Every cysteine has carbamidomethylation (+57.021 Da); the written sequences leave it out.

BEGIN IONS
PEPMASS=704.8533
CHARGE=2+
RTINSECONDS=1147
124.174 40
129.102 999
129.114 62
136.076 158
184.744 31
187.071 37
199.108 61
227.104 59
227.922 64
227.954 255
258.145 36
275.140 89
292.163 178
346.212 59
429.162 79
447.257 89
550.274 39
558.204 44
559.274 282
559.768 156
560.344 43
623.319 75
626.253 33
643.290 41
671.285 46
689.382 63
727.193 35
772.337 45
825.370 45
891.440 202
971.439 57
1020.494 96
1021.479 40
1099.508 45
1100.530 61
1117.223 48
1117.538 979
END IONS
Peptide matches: {"YKPESDELTAQK": "almost certain"}
Error: +2.7 ppm; Explained intensity: 79%; Bonds covered: 8 of 11; Source protein: Protein disulfide-isomerase (P4HB, G5BJ77); Location: 329-340; Taxon: Heterocephalus glaber; Measured neutral mass: 1407.692 Da; Order not fixed by the main ion series: S5-D6, A10-K12
Explained peaks:
| m/z | ion |
|---|---|
| 129.102 | y1-H2O |
| 136.076 | imm. Y |
| 199.108 | int(PE-CO) |
| 227.104 | int(PE) |
| 258.145 | y2-NH3 |
| 275.140 | b2-NH3 |
| 292.163 | b2 |
| 346.212 | y3 |
| 429.162 | int(PESD) |
| 447.257 | y4 |
| 550.274 | y10-H2O++ |
| 558.204 | int(PESDE) |
| 559.274 | y10++ |
| 560.344 | y5 |
| 623.319 | y11++ |
| 671.285 | int(PESDEL) |
| 689.382 | y6 |
| 891.440 | y8 |
| 1020.494 | y9 |
| 1099.508 | y10-H2O |
| 1100.530 | y10-NH3 |
| 1117.538 | y10 |

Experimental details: The study's record names Mus musculus and Heterocephalus glaber. Conditions of this sample: extract: in-gel tryptic digest. Peptides were produced with trypsin as the protease. MS/MS on Orbitrap Exploris 480, fragmentation by HCD.